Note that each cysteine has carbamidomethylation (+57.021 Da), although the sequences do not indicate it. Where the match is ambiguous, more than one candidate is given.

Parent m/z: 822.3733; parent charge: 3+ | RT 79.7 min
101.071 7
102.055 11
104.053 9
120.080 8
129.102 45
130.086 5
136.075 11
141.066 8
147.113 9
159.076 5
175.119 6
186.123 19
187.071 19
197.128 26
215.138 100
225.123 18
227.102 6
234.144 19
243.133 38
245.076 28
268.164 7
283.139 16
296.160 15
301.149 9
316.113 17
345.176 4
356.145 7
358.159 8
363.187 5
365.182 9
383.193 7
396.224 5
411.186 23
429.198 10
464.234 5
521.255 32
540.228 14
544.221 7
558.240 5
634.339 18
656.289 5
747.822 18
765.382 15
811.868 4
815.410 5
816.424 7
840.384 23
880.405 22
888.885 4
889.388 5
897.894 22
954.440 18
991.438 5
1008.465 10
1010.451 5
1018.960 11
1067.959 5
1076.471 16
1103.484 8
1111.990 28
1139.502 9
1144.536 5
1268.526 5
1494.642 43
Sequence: ELADELDGKPEEMQDMLGTESK
Certainty: 99%
Modifications: none; Formula: C101H165N25O42S2; Calculated mass: 2464.0985 Da; Share of listed intensity explained: 87%; Bond coverage: 18 of 21; Residues the ladder does not order: E1-L2, P10-E12
What each peak is: 101.071: imm. Q | 102.055: a1 | 104.053: imm. M | 129.102: y1-H2O | 130.086: y1-NH3 | 141.066: int. GT-H2O | 147.113: y1 | 159.076: int. GT | 186.123: int. GK | 187.071: int. AD | 215.138: a2 | 225.123: b2-H2O | 227.102: int. PE | 234.144: y2 | 243.133: b2 | 245.076: int. DE | 296.160: b3-H2O | 301.149: int. DGK | 316.113: int. ADE | 345.176: y3-H2O | 356.145: int. PEE | 358.159: int. DEL | 363.187: y3 | 383.193: y7 2+ | 411.186: b4-H2O | 429.198: b4 | 464.234: y4 | 521.255: y5 | 540.228: b5-H2O | 558.240: b5 | 634.339: y6 | 747.822: y13 2+ | 765.382: y7 | 811.868: y14 2+ | 840.384: y15 2+ | 880.405: y8 | 888.885: y16-H2O 2+ | 889.388: y16-NH3 2+ | 897.894: y16 2+ | 954.440: y17 2+ | 991.438: y9-NH3 | 1008.465: y9 | 1010.451: y18-NH3 2+ | 1018.960: y18 2+ | 1067.959: y19-NH3 2+ | 1076.471: y19 2+ | 1103.484: y20-NH3 2+ | 1111.990: y20 2+ | 1139.502: y10 | 1494.642: y13

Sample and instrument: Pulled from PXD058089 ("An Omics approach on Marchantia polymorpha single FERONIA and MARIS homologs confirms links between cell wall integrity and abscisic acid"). The sample was taken from Marchantia polymorpha. Cleavage enzyme: trypsin. Peptides were fragmented with HCD and the spectra were recorded on Q Exactive Plus.